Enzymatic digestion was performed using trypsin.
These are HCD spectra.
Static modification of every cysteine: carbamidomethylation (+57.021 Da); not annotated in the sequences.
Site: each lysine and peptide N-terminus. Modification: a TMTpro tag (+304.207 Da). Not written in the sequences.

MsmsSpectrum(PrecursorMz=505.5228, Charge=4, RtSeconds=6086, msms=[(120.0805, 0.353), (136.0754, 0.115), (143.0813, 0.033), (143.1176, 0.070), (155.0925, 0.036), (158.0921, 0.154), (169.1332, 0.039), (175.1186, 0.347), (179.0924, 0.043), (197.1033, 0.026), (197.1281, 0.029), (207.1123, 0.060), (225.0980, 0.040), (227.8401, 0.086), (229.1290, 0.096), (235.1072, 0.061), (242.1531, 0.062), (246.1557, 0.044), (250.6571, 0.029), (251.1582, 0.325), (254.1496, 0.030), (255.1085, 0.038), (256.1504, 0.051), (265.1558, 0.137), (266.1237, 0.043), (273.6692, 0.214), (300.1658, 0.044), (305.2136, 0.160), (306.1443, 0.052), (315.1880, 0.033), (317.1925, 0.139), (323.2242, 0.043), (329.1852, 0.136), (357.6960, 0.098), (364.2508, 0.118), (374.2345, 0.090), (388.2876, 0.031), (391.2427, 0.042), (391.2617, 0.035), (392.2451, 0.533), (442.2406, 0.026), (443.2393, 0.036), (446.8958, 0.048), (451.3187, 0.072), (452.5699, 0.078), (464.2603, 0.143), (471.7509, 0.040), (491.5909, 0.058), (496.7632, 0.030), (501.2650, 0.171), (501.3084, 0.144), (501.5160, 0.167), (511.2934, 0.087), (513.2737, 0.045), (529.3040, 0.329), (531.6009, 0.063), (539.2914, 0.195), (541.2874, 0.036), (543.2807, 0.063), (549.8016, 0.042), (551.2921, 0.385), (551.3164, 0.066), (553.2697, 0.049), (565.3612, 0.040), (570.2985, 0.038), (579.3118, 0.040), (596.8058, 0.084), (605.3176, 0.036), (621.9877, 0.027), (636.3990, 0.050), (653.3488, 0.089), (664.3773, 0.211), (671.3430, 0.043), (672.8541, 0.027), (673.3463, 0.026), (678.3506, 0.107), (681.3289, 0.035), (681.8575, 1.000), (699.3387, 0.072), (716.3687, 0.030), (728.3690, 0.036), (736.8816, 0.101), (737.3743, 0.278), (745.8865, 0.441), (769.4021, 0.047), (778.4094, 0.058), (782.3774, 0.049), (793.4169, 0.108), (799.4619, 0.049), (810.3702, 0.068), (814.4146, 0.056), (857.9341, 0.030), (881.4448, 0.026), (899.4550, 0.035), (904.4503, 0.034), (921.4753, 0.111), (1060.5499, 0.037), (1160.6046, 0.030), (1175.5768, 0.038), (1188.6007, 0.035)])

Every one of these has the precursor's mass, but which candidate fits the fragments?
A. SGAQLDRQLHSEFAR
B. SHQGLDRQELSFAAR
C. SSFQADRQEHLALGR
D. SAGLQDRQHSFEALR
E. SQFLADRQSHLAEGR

Selected: B, SHQGLDRQELSFAAR. Number of matched b and y ions: 5 for A, 25 for B, 4 for C, 4 for D and 5 for E.

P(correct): 0.99
Peak identities: 120.0805 = F immonium, 143.0813 = internal-AA, 158.0921 = y(1)-NH3, 175.1186 = y(1), 207.1123 = internal-SF-CO, 229.1290 = y(2)-NH3, 235.1072 = internal-SF, 246.1557 = y(2), 256.1504 = b(2)-H2O^2+, 265.1558 = b(2)^2+, 266.1237 = internal-HQ, 300.1658 = y(3)-NH3, 305.2136 = tag ion, 306.1443 = internal-SFA, 317.1925 = y(3), 329.1852 = b(3)^2+, 357.6960 = b(4)^2+, 364.2508 = a(1), 392.2451 = b(1), 442.2406 = internal-GLDR, 452.5699 = b(9)^3+, 464.2603 = y(4), 471.7509 = b(6)^2+, 501.2650 = prec-NH3^4+, 501.3084 = a(2), 501.5160 = prec-NH3^4+ isotope, 511.2934 = b(2)-H2O, 513.2737 = internal-LDRQ, 529.3040 = b(2), 539.2914 = y(9)^2+, 541.2874 = b(7)-NH3^2+, 543.2807 = y(14)^3+, 549.8016 = b(7)^2+, 551.2921 = y(5), 596.8058 = y(10)^2+, 605.3176 = b(8)-NH3^2+, 653.3488 = y(11)^2+, 664.3773 = y(6), 672.8541 = y(12)-H2O^2+, 673.3463 = y(12)-NH3^2+, 678.3506 = b(9)^2+, 681.8575 = y(12)^2+, 736.8816 = y(13)-H2O^2+, 737.3743 = y(13)-NH3^2+, 745.8865 = y(13)^2+, 769.4021 = b(11)-H2O^2+, 778.4094 = b(11)^2+, 793.4169 = y(7), 814.4146 = y(14)^2+, 904.4503 = y(8)-NH3, 921.4753 = y(8), 1060.5499 = y(9)-NH3, 1175.5768 = y(10)-NH3